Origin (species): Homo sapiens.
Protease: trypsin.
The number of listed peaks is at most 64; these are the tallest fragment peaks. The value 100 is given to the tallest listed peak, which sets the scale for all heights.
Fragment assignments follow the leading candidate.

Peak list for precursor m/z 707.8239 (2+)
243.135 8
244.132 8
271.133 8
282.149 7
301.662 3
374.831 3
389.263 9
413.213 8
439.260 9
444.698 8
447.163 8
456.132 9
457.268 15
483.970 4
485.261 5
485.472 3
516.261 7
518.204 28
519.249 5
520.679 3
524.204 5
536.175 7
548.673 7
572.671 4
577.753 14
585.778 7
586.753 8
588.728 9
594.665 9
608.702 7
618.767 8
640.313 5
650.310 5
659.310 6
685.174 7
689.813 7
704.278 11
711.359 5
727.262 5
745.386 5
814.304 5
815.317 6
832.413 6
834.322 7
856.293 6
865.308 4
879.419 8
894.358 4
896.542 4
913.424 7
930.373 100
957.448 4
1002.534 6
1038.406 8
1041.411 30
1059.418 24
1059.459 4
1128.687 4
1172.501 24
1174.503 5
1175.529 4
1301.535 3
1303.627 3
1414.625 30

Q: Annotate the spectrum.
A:
447.163 y3 +Y(ph)GK
518.204 y4 +A
704.278 y5 +W
930.373 y7 +PE
1059.418 y8 +E
1172.501 y9 +I
586.753 y9^2
1301.535 y10 +E
243.135 b2 +LE
485.261 b4 +IE
711.359 b6 +PE
815.317 y6-18
1041.411 y8-18
577.753 y9-18^2
879.419 b7-18
457.268 a4
1414.625 precursor

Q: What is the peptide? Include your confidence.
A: LEIEPEWAY(ph)GK, probability 0.99